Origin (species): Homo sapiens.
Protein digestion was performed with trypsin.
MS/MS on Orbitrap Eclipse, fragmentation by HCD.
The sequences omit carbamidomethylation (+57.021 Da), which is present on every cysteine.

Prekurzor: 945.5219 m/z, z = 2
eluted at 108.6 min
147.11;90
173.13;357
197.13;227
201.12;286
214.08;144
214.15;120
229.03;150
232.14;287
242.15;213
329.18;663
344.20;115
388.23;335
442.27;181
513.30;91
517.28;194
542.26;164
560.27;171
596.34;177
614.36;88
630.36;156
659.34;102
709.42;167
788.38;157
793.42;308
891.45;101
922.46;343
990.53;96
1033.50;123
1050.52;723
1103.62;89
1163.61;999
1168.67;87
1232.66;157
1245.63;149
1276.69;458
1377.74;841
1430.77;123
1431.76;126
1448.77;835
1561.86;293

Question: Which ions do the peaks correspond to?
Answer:
232.14 y2
388.23 y4
517.28 y5
630.36 y6
793.42 y7
922.46 y8
1050.52 y9
1163.61 y10
1276.69 y11
1377.74 y12
1448.77 y13
1561.86 y14
201.12 b2
329.18 b3
442.27 b4
513.30 b5
614.36 b6
1033.50 y9-17
1430.77 y13-18
596.34 b6-18
709.42 b7-18
173.13 a2
214.15 int(LQ-28)
242.15 int(LQ)

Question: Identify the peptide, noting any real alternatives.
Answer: SLQIATLLQEYLEGVGR
Reliability: almost certain
Alternative assignments: none in contention

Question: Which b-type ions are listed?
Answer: b2, b3, b4, b5 and b6.

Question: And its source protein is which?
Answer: Ankyrin repeat and sterile alpha motif domain-containing protein 1B (ANKS1B, Q7Z6G8), residues 274 to 290.

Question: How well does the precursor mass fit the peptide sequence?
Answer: The expected m/z is 945.5202, making the error +1.8 ppm.